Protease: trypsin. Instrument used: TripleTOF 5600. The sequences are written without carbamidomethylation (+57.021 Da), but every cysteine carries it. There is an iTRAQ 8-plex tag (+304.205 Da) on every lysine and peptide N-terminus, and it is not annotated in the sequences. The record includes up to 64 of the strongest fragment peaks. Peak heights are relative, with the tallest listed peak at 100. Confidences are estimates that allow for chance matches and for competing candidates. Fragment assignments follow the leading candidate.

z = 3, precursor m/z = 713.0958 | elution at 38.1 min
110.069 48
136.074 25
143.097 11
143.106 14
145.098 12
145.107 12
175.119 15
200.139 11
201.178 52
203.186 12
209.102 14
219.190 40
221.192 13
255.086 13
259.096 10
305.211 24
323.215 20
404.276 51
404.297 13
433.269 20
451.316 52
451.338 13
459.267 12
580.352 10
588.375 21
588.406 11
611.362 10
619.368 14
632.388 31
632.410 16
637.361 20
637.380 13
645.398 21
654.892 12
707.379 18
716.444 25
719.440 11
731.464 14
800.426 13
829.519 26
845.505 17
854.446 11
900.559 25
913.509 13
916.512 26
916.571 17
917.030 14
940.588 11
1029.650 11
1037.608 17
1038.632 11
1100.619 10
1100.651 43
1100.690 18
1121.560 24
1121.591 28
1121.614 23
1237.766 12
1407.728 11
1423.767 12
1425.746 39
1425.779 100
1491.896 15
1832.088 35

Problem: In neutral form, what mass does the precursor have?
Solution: Using (m/z − 1.00728) × 3, the mass is 2136.266 Da.

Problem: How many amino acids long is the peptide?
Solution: Its length is 15 residues.

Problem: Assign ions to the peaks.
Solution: 451.316 [y1 +K] | 588.375 [y2 +H] | 645.398 [y3 +G] | 716.444 [y4 +A] | 829.519 [y5 +L] | 900.559 [y6 +A] | 1037.608 [y7 +H] | 611.362 [y9(2+) +LA] | 404.276 [b1 +V] | 632.388 [b3 +VE] | 731.464 [b4 +V] | 845.505 [b5 +N] | 1100.651 [b8 +ALA] | 619.368 [b9(2+) +H] | 654.892 [b10(2+) +A] | 110.069 [immonium H] | 305.211 [tag ion]

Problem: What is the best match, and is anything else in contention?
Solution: VVEVNALAHALAGHK - 0.99

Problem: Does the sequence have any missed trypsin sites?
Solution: The peptide contains none.

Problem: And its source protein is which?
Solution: 5-methyltetrahydropteroyltriglutamate--homocysteine S-methyltransferase (Ahy_B06g084100, A0A444YR86), residues 396 to 410; number of other genes with the same peptide: 1.